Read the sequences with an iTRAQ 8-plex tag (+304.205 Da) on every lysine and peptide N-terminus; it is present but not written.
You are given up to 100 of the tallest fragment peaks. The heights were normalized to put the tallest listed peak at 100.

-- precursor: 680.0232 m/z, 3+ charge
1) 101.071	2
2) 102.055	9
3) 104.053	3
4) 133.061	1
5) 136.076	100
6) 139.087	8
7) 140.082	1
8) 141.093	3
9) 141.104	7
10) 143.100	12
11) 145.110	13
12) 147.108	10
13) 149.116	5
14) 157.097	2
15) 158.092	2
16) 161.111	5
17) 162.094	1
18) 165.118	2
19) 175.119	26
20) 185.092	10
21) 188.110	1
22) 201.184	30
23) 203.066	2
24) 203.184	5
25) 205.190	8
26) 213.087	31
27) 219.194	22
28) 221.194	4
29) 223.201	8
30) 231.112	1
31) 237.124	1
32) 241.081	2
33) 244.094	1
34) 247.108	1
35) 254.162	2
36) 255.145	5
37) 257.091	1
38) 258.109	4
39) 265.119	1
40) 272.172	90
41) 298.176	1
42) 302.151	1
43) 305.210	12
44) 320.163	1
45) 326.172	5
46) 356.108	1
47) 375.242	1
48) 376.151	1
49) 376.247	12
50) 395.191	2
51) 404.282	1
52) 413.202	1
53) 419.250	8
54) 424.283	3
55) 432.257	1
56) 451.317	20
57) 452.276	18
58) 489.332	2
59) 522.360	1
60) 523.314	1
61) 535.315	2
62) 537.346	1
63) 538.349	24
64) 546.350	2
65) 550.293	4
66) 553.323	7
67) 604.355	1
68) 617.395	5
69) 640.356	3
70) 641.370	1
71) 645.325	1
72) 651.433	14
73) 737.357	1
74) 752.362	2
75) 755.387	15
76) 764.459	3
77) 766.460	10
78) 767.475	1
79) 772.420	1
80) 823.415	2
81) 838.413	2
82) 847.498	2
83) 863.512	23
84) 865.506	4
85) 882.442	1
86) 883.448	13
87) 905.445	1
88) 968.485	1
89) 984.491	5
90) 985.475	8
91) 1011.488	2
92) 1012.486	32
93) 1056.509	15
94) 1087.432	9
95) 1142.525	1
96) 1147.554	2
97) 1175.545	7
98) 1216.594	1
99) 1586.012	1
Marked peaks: {"136.076": "Imm-Y", "1012.486": "b6", "538.349": "y2", "863.512": "y5", "451.317": "y1", "452.276": "b1", "755.387": "b4", "651.433": "y3", "883.448": "b5", "305.210": "cleaved tag", "766.460": "y4", "102.055": "Imm-E", "1175.545": "b7", "553.323": "b2", "326.172": "internal PDL", "984.491": "a6", "640.356": "b3", "424.283": "a1", "101.071": "Imm-Q", "1147.554": "a7", "535.315": "b2-18", "432.257": "y5^2+", "376.151": "internal YPD", "413.202": "internal PDLS"}
Assignment: FTSDQEYPDLSK
Chance of being right: 99%
Other contenders: none found
Theoretical neutral mass: 2037.0516 Da
Intensity explained: 43%
Cleavages seen: 11 of 11
Measured neutral mass: 2037.048 Da
Residues whose order the peaks leave open: none

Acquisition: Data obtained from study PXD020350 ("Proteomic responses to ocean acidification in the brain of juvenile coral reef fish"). Organism(s): Acanthochromis polyacanthus. Sample conditions: material: whole brain; time: juvenile, 5 weeks old; extract: protein, tryptic peptides, SCX fractionated; mixed channels: control and elevated CO2 (short-term, long-term, inter-generational) for sensitive and tolerant parental phenotypes. The proteins had been digested by trypsin. MS used: Q Exactive HF.